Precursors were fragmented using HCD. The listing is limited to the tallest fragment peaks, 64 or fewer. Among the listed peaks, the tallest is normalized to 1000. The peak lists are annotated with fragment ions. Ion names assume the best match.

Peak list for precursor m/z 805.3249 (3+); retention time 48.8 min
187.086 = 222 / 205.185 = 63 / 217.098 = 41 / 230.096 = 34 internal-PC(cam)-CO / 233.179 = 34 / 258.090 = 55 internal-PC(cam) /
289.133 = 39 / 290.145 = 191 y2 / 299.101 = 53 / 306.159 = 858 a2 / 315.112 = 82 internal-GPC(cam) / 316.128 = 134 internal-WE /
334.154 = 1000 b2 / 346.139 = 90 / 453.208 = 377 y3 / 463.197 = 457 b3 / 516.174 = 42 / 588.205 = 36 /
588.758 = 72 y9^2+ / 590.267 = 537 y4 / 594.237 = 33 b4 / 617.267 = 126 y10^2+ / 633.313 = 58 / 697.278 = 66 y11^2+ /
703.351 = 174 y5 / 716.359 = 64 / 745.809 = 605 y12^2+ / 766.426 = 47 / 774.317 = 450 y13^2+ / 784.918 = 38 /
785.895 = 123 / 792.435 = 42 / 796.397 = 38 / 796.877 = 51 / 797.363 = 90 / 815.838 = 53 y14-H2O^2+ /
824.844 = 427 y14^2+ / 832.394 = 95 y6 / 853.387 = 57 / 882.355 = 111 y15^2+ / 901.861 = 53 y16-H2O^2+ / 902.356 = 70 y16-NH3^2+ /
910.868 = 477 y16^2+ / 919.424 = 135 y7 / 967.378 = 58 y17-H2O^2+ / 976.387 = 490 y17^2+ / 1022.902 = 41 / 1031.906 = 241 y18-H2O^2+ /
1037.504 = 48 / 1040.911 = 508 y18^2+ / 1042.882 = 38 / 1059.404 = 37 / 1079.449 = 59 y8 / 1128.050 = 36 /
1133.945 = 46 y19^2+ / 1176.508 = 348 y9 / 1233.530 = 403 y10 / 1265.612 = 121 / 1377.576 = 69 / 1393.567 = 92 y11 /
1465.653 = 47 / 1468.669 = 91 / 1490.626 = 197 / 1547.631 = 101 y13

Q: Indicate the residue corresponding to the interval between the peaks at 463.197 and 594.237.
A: The interval measures 131.040 and matches methionine (M), residue mass 131.040.

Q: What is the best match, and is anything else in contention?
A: FWEMGDTGPC(cam)GPC(cam)SEIHYDR (confidence 99%)

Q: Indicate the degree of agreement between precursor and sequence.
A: With a calculated m/z of 805.3260, the error comes to -1.4 ppm.